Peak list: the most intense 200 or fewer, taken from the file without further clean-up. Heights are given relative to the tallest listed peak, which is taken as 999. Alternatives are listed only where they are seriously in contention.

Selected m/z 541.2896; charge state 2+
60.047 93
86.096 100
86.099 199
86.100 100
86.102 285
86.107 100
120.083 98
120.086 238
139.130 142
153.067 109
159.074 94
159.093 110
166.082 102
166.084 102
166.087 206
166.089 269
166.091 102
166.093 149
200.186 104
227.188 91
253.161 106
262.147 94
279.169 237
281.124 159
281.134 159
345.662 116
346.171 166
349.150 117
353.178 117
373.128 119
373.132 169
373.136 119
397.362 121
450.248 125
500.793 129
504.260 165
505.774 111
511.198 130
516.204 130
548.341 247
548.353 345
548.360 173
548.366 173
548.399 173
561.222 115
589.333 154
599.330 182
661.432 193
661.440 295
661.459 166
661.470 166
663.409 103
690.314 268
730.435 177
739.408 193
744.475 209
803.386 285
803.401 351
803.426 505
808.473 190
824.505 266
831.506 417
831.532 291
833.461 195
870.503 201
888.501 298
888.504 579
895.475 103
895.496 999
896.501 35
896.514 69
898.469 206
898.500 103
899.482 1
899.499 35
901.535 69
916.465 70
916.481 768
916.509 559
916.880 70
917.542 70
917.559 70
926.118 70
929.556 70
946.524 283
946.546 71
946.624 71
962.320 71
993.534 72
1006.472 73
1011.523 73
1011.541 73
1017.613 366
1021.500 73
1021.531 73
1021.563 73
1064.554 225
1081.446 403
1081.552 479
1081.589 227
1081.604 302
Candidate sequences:
* ADSM[Oxidation]IRLLF, firm
Modified residues: oxidation on M4
Elemental formula: C48H80N12O14S
Precursor error: +0.8 ppm
Backbone bonds with an ion: 8 of 8
Protein: Plectin (PLEC, Q15149)
Location: 582-590
Species: Homo sapiens
Observed mass: 1080.565 Da
What each peak is: 166.087 y_1, 279.169 y_2, 548.353 y_4, 661.440 y_5, 808.473 y_6, 895.496 y_7, 505.774 y_8²⁺, 690.314 b_6, 345.662 b_6²⁺, 803.401 b_7, 916.481 b_8, 744.475 y_6-CH4SO, 831.506 y_7-CH4SO, 946.524 y_8-CH4SO, 993.534 y_8-NH3, 516.204 b_5-H2O, 739.408 b_7-CH4SO, 898.469 b_8-H2O, 450.248 b_8-NH3²⁺, 159.074 a_2, 888.501 a_8, 1081.552 p, 504.260 internal SM[Oxidation]IR, 86.096 L/I immonium, 120.083 F immonium, 896.501 y_7 13C, 896.514 y_7 13C, 899.482 b_8-H2O 13C

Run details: Sample origin: Homo sapiens. Sample details: strain: LCL 721.220; material: B-lymphoblast cell line; genotype: HLA-B*44:05 W147A mutant with tapasin; extract: MHC class I immunoaffinity purified peptides, acid eluted; fraction: 4. No protease step here; the peptides were measured undigested. Run on TripleTOF 5600.